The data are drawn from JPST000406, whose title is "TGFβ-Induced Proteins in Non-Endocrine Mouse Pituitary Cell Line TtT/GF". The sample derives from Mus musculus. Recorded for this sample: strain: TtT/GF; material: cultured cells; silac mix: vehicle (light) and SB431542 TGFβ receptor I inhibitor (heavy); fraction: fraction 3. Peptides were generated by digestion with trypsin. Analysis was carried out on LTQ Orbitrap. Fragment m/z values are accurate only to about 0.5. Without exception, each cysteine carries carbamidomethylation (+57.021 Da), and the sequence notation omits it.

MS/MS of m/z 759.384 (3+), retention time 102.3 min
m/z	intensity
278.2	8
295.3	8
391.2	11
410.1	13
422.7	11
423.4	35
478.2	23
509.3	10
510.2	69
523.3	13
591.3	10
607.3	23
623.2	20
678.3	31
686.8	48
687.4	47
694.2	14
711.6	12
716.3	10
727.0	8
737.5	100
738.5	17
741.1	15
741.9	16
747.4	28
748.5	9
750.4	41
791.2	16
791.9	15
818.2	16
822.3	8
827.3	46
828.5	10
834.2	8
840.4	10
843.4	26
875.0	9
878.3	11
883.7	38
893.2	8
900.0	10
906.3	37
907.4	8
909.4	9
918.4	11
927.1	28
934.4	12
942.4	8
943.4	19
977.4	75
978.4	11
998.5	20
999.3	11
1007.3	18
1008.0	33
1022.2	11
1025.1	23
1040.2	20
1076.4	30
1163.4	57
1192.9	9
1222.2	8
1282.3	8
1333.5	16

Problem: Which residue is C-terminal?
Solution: The residue is arginine (R).

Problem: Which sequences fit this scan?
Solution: NFESLSEAFSVASAAAALSQNR[+6.0201] (0.99)

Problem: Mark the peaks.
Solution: 278.2 = y2-NH3, 295.3 = y2, 391.2 = b3, 423.4 = y3, 478.2 = b4, 510.2 = y4, 591.3 = b5, 623.2 = y5, 678.3 = b6, 694.2 = y6, 747.4 = y7-H2O or b15-H2O^2, 791.9 = b16^2, 827.3 = b17^2, 843.4 = y17^2, 875.0 = b18-H2O^2, 878.3 = b8, 883.7 = b18^2, 900.0 = y18^2, 918.4 = b19-H2O^2, 943.4 = y19^2, 1007.3 = b9-H2O, 1008.0 = y20^2